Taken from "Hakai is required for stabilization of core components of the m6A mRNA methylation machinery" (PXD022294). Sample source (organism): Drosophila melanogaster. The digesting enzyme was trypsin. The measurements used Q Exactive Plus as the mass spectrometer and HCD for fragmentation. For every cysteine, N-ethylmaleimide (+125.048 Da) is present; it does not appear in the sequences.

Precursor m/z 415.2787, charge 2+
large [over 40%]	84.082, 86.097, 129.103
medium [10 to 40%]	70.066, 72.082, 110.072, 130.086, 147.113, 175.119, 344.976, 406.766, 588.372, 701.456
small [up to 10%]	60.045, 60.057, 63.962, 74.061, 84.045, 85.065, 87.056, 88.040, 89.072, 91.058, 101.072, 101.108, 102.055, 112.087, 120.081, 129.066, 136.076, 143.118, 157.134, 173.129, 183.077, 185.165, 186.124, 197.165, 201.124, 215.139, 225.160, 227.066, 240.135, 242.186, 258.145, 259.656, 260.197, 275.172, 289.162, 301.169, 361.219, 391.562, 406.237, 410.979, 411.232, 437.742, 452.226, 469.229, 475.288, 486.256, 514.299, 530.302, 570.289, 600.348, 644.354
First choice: KILSIQK, 0.35; alternatively KLISLQK, 0.35; alternatively KIITNLK, 0.25
Measured neutral mass: 828.543 Da
Fragment matches for the first candidate:
mz,ion
86.097,imm(L/I)
84.082,imm(K-NH3)
129.103,y1-H2O
147.113,y1
588.372,y5
406.766,precursor-NH3^2
701.456,y6
130.086,y1-NH3
101.072,imm(Q)
84.045,imm(Q-NH3)
475.288,y4
101.108,a1
60.045,imm(S)
225.160,b2-NH3
242.186,b2
275.172,y2
258.145,y2-NH3